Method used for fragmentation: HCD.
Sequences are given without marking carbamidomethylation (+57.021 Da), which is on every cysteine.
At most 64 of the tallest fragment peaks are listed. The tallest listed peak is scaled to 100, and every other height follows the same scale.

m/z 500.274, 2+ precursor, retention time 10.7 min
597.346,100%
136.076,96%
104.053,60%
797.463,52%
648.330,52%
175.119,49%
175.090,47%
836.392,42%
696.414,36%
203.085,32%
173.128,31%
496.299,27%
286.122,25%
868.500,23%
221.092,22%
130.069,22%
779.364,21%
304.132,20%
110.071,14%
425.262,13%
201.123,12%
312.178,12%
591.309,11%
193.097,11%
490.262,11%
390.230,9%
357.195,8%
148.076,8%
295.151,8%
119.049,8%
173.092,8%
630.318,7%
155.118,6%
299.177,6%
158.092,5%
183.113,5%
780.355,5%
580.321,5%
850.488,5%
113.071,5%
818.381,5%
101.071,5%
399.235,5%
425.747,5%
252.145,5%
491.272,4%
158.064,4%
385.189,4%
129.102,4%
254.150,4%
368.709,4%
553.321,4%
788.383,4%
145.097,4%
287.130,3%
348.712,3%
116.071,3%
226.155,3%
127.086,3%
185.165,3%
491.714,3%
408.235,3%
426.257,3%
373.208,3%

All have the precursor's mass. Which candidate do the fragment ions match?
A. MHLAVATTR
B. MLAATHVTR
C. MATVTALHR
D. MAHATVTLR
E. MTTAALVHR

It's C: MATVTALHR. Number of matched b and y ions: 2 for A, 2 for B, 13 for C, 5 for D and 3 for E.

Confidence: very strong, 99%
Assigned peaks: 597.35 is y5, 104.05 is Imm-M, 797.46 is y7, 175.12 is y1, 175.09 is a2, 696.41 is y6, 203.09 is b2, 173.13 is int TV-28, 496.30 is y4, 286.12 is b3-18, 868.50 is y8, 304.13 is b3, 110.07 is Imm-H, 425.26 is y3, 201.12 is int TV, 312.18 is y2, 390.23 is y7-18^2, 295.15 is y2-17, 173.09 is int AT, 299.18 is y5^2, 158.09 is y1-17, 183.11 is int TV-18, 580.32 is y5-17, 850.49 is y8-18, 399.24 is y7^2, 425.75 is y8-18^2, 491.27 is parent-18^2, 385.19 is b4-18, 145.10 is int AT-28, 348.71 is y6^2, 408.24 is y3-17, 373.21 is int ATVT